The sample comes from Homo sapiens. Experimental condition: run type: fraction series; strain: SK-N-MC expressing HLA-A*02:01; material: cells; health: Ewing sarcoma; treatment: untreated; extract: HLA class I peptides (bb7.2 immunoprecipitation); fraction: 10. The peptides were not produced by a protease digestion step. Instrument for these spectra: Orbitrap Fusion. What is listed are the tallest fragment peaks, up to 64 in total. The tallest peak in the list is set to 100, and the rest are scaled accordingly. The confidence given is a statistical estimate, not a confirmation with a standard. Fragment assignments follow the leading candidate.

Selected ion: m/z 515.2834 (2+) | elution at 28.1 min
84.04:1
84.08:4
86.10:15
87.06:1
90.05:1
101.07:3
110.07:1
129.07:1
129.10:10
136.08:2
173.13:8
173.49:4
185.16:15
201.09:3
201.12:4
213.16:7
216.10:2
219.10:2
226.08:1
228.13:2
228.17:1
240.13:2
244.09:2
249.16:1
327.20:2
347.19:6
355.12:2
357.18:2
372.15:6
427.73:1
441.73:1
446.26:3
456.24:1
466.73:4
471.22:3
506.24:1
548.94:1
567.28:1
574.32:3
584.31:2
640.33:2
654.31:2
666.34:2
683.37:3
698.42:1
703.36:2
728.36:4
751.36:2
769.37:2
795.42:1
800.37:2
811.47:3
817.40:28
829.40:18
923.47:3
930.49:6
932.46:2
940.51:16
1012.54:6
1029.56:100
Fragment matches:
| m/z | ion |
|---|---|
| 90.05 | y1 |
| 219.10 | y2 |
| 347.19 | y3 |
| 446.26 | y4 |
| 574.32 | y5 |
| 703.36 | y6 |
| 817.40 | y7 |
| 930.49 | y8 |
| 213.16 | b2 |
| 327.20 | b3 |
| 584.31 | b5 |
| 683.37 | b6 |
| 811.47 | b7 |
| 940.51 | b8 |
| 201.09 | y2-H2O |
| 800.37 | y7-NH3 |
| 567.28 | b5-NH3 |
| 666.34 | b6-NH3 |
| 923.47 | b8-NH3 |
| 185.16 | a2 |
| 1029.56 | parent |
| 357.18 | int LNE |
| 372.15 | int NEQ |
| 471.22 | int NEQV |
| 84.04 | imm(E-H2O) |
| 84.08 | imm(K-NH3) |
| 86.10 | imm(L/I) |
| 87.06 | imm(N) |
| 101.07 | imm(Q) |
Candidate: VLNEQVKEA, probability 0.99
Modified residues: none
Formula: C44H76N12O16
Theoretical neutral mass: 1028.5502 Da
Matched intensity: 73%
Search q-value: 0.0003
Protein's organism: Homo sapiens
Precursor neutral mass: 1028.552 Da
Residues whose order the peaks leave open: none